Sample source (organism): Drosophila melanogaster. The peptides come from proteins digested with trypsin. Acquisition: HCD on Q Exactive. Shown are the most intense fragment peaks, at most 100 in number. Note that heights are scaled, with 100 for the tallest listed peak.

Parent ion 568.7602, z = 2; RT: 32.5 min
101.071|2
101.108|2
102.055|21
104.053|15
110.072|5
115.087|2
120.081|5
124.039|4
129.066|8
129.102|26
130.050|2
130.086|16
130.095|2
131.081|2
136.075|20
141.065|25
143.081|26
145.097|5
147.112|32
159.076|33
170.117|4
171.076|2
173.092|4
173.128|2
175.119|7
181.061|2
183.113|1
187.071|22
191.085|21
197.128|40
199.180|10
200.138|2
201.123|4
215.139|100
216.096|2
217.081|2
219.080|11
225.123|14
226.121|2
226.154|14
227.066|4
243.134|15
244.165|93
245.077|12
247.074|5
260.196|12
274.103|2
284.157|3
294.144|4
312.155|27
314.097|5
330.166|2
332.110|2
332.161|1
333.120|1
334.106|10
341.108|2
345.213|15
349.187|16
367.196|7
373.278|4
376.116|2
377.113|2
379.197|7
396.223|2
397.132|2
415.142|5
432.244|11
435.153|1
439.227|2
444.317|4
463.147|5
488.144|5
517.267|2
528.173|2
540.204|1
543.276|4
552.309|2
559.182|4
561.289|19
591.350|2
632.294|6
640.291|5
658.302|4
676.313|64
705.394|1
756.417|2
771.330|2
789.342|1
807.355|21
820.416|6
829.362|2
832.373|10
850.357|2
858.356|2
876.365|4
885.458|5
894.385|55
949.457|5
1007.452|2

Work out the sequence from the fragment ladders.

The precursor sits at m/z 568.7602 with charge 2+, so the neutral mass is 1135.506 Da.

Start at 19.018 (water plus a proton) and follow the y series from the C-terminus:
y1 147.112: +128.094 = K
y2 244.165: +97.053 = P
y3 345.213: +101.048 = T
y4 432.244: +87.031 = S
y5 561.289: +129.045 = E
y6 676.313: +115.024 = D
y7 807.355: +131.042 = M
y8 894.385: +87.030 = S
Last y -> MH+ (whole peptide): 242.13 = a gap that fits E + L/I, or K + N (order open)

Stepping through the b ions from the N-terminus, beginning from a proton (1.007):
b2 243.134: +242.127 = a gap that fits E + L/I, or K + N (order open)
b3 330.166: +87.032 = S

So far the sequence reads [gap 242.127]SMDESTPK, with masses in place of the unread parts.

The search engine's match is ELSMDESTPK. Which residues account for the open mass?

242.127 Da is EL, whose residues add up to 242.127.
Calculated mass 1135.507 Da; observed 1135.506 Da.

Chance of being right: 0.99
Fragment annotation:
101.108 → K immonium
102.055 → a1
104.053 → M immonium
129.102 → y1-18
130.086 → y1-17
147.112 → y1
173.128 → int. LS-28
183.113 → int. LS-18
191.085 → int. SM-28
201.123 → int. LS
215.139 → a2
217.081 → int. ES
219.080 → int. SM
225.123 → b2-18
226.154 → y2-18
227.066 → int. DE-18
243.134 → b2
244.165 → y2
245.077 → int. DE
247.074 → int. MD
312.155 → b3-18
314.097 → int. DES-18
330.166 → b3
332.110 → int. DES
332.161 → int. LSM
334.106 → int. SMD
345.213 → y3
376.116 → int. MDE
432.244 → y4
463.147 → int. SMDE
543.276 → y5-18
561.289 → y5
658.302 → y6-18
676.313 → y6
789.342 → y7-18
807.355 → y7
894.385 → y8